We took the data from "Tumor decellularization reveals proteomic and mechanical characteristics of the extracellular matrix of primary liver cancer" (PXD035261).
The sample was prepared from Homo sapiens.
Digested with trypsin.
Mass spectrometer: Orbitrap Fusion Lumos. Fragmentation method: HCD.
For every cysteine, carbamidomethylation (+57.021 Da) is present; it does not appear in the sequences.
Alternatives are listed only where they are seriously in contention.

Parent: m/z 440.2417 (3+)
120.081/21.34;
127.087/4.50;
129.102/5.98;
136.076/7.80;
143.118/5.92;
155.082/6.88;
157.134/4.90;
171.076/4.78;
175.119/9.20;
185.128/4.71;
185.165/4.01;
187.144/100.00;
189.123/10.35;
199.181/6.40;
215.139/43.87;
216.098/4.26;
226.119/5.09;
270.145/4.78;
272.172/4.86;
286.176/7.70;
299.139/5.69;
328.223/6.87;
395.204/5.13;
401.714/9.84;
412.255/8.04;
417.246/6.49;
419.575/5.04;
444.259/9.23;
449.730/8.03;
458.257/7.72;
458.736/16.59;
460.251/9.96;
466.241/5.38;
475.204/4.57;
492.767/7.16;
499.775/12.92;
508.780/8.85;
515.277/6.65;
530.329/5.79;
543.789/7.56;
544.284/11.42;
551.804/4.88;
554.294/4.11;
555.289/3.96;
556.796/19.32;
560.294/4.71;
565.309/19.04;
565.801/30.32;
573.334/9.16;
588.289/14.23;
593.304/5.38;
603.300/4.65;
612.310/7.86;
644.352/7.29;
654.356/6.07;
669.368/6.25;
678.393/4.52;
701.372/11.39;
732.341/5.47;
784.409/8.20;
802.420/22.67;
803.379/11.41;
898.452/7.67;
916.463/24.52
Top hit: TLLAEHHITNLG (almost certain, 99%)
Mods: none
Error: -0.6 ppm
Explained intensity: 49%
Protein: Inhibin beta E chain (INHBE, P58166)
Location: 156-167
Residues whose order the peaks leave open: T1-L2, A4-H6, L11-G12
Ions assigned:
  187.14 a2
  215.14 b2
  565.80 b10^2
  802.42 b7
  556.80 b10-18^2
  499.78 b9-18^2
  544.28 y10-17^2
  189.12 y2
  401.71 b7^2
  508.78 b9^2
  784.41 b7-18
  458.26 b8^2
  543.79 y10-18^2
  328.22 b3
  654.36 y6
  466.24 int. HITN
  157.13 int. LA-28
  185.13 int. LA
  475.20 int. AEHH
  216.10 int. TN